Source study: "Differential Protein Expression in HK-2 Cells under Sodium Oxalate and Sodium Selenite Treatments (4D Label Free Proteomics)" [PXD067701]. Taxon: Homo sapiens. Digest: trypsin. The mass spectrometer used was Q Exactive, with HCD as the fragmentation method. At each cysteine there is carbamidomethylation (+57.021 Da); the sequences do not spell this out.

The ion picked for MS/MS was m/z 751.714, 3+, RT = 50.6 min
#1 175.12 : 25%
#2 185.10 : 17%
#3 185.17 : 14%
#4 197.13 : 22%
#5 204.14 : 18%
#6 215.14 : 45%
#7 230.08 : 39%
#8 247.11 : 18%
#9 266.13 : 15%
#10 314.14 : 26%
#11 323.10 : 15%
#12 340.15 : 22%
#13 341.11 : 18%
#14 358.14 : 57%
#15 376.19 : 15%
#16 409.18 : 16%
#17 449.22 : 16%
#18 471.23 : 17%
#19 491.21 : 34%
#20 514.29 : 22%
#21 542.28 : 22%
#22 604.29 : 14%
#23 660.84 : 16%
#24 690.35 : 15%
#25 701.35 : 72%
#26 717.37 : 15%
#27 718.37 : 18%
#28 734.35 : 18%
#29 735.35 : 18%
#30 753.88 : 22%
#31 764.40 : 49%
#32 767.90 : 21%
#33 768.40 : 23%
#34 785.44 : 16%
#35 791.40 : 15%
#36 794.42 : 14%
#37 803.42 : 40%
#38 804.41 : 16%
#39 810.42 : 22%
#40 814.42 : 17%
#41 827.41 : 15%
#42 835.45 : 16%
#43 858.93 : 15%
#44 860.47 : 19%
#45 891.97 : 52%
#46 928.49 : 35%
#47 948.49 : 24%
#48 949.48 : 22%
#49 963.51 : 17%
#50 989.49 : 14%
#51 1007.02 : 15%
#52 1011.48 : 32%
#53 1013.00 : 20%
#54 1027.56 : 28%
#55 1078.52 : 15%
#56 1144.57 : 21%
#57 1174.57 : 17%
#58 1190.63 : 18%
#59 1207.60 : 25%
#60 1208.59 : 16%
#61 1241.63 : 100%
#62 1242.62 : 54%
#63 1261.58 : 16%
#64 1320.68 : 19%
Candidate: DNQIYIAGHPAFVNYSTSQK [90%]
Calculated mass: 2252.0862 Da | Share of listed intensity explained: 27% | Backbone bonds with an ion: 9 of 19 | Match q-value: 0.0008 | From protein: Heterogeneous nuclear ribonucleoprotein L (HNRNPL, P14866) | Organism: Homo sapiens | Measured neutral mass: 2252.120 Da | Order not shown by the fragments: D1-N2, G8-H9, A11-V13, N14-K20
Marked peaks:
#1 175.12 : 25% [unassigned]
#2 185.10 : 17% [unassigned]
#3 185.17 : 14% [unassigned]
#4 197.13 : 22% [unassigned]
#5 204.14 : 18% [unassigned]
#6 215.14 : 45% [unassigned]
#7 230.08 : 39% [b2]
#8 247.11 : 18% [unassigned]
#9 266.13 : 15% [int AGH]
#10 314.14 : 26% [unassigned]
#11 323.10 : 15% [unassigned]
#12 340.15 : 22% [unassigned]
#13 341.11 : 18% [b3-NH3]
#14 358.14 : 57% [b3]
#15 376.19 : 15% [unassigned]
#16 409.18 : 16% [unassigned]
#17 449.22 : 16% [unassigned]
#18 471.23 : 17% [b4]
#19 491.21 : 34% [unassigned]
#20 514.29 : 22% [unassigned]
#21 542.28 : 22% [unassigned]
#22 604.29 : 14% [unassigned]
#23 660.84 : 16% [unassigned]
#24 690.35 : 15% [unassigned]
#25 701.35 : 72% [unassigned]
#26 717.37 : 15% [unassigned]
#27 718.37 : 18% [y13++]
#28 734.35 : 18% [unassigned]
#29 735.35 : 18% [unassigned]
#30 753.88 : 22% [y14++]
#31 764.40 : 49% [unassigned]
#32 767.90 : 21% [unassigned]
#33 768.40 : 23% [unassigned]
#34 785.44 : 16% [unassigned]
#35 791.40 : 15% [unassigned]
#36 794.42 : 14% [unassigned]
#37 803.42 : 40% [unassigned]
#38 804.41 : 16% [unassigned]
#39 810.42 : 22% [y15++]
#40 814.42 : 17% [unassigned]
#41 827.41 : 15% [y7]
#42 835.45 : 16% [unassigned]
#43 858.93 : 15% [unassigned]
#44 860.47 : 19% [unassigned]
#45 891.97 : 52% [y16++]
#46 928.49 : 35% [unassigned]
#47 948.49 : 24% [y17++]
#48 949.48 : 22% [unassigned]
#49 963.51 : 17% [unassigned]
#50 989.49 : 14% [unassigned]
#51 1007.02 : 15% [unassigned]
#52 1011.48 : 32% [unassigned]
#53 1013.00 : 20% [unassigned]
#54 1027.56 : 28% [unassigned]
#55 1078.52 : 15% [unassigned]
#56 1144.57 : 21% [y10]
#57 1174.57 : 17% [unassigned]
#58 1190.63 : 18% [unassigned]
#59 1207.60 : 25% [unassigned]
#60 1208.59 : 16% [unassigned]
#61 1241.63 : 100% [y11]
#62 1242.62 : 54% [unassigned]
#63 1261.58 : 16% [unassigned]
#64 1320.68 : 19% [unassigned]